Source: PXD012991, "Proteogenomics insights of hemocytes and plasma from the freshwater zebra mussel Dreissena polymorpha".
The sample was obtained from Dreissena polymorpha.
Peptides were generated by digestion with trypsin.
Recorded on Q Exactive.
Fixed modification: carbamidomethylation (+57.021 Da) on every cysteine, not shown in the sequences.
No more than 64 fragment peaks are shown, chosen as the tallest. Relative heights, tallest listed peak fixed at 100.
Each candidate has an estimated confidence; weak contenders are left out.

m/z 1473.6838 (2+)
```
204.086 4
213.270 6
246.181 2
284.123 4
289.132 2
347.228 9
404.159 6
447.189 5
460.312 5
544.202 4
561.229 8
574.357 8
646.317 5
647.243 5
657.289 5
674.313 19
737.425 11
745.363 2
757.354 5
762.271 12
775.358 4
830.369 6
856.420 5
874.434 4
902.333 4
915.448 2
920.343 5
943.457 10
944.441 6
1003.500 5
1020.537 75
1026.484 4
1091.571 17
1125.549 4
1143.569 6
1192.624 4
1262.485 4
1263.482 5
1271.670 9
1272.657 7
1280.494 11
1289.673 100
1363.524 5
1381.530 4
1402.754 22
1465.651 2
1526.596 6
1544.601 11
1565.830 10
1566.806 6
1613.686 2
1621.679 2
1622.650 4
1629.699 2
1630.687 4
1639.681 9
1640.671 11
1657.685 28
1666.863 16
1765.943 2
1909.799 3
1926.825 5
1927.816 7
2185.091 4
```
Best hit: CKDNEDGTCTVTYLPTAPGEYNITVK [secure, 99%]
Chemical formula: C125H196N32O46S2
Monoisotopic mass: 2945.3423 Da
Matched intensity: 82%
Bonds covered: 18 of 25
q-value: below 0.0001
Source protein: Uncharacterized protein (DPMN_118122, A0A9D4JN80)
Species: Dreissena polymorpha
Neutral mass: 2945.353 Da
Stretches of unproven order: C1-K2, N4-E5, G7-T8, C9-T10, P18-E20, V25-K26
What each peak is:
```
204.086 4 <unassigned>
213.270 6 <unassigned>
246.181 2 <y2>
284.123 4 <internal PGE>
289.132 2 <b2>
347.228 9 <y3>
404.159 6 <b3>
447.189 5 <internal PGEY>
460.312 5 <y4>
544.202 4 <unassigned>
561.229 8 <internal PGEYN>
574.357 8 <y5>
646.317 5 <unassigned>
647.243 5 <b5>
657.289 5 <unassigned>
674.313 19 <internal PGEYNI>
737.425 11 <y6>
745.363 2 <unassigned>
757.354 5 <unassigned>
762.271 12 <b6>
775.358 4 <unassigned>
830.369 6 <unassigned>
856.420 5 <unassigned>
874.434 4 <unassigned>
902.333 4 <b8-H2O>
915.448 2 <unassigned>
920.343 5 <b8>
943.457 10 <unassigned>
944.441 6 <unassigned>
1003.500 5 <y9-NH3>
1020.537 75 <y9>
1026.484 4 <unassigned>
1091.571 17 <y10>
1125.549 4 <unassigned>
1143.569 6 <unassigned>
1192.624 4 <y11>
1262.485 4 <b11-H2O>
1263.482 5 <b11-H2O 13C>
1271.670 9 <y12-H2O>
1272.657 7 <y12-NH3>
1280.494 11 <b11>
1289.673 100 <y12>
1363.524 5 <b12-H2O>
1381.530 4 <b12>
1402.754 22 <y13>
1465.651 2 <unassigned>
1526.596 6 <b13-H2O>
1544.601 11 <b13>
1565.830 10 <y14>
1566.806 6 <unassigned>
1613.686 2 <unassigned>
1621.679 2 <unassigned>
1622.650 4 <unassigned>
1629.699 2 <a14>
1630.687 4 <unassigned>
1639.681 9 <b14-H2O>
1640.671 11 <b14-NH3>
1657.685 28 <b14>
1666.863 16 <y15>
1765.943 2 <y16>
1909.799 3 <b17-NH3>
1926.825 5 <b17>
1927.816 7 <b17 13C>
2185.091 4 <y20>
```